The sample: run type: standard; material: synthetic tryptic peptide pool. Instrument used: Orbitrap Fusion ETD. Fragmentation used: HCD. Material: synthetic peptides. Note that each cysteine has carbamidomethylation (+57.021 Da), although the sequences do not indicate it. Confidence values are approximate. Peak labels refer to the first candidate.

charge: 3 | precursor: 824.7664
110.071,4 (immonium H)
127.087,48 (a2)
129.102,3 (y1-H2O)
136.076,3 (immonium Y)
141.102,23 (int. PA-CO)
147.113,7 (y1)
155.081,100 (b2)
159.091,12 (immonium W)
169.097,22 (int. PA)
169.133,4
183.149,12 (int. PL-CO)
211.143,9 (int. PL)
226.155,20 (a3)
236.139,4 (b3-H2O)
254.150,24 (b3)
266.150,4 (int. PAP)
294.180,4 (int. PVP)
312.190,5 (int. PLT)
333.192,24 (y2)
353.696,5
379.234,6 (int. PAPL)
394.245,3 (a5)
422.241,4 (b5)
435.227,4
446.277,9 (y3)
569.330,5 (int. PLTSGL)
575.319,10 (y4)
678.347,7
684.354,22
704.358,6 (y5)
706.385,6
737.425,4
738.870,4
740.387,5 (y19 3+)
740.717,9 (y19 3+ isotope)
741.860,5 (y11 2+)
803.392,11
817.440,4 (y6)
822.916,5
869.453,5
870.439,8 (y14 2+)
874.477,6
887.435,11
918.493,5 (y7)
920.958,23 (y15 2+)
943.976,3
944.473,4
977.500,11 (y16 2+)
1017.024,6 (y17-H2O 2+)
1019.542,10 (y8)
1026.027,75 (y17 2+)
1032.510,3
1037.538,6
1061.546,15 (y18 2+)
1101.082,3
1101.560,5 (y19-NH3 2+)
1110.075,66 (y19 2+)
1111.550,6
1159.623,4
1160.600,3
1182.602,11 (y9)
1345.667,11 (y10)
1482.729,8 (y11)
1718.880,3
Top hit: GPVPAPLTSGLHYYTTLEELWK
Posterior probability: 99%
Modified residues: none; Elemental formula: C117H174N26O33; Calculated monoisotopic mass: 2471.2737 Da; Precursor error: +1.5 ppm; Explained intensity: 83%; Cleavages seen: 18 of 21; Neutral mass: 2471.277 Da; Order not fixed by the main ion series: G1-P2, S9-L11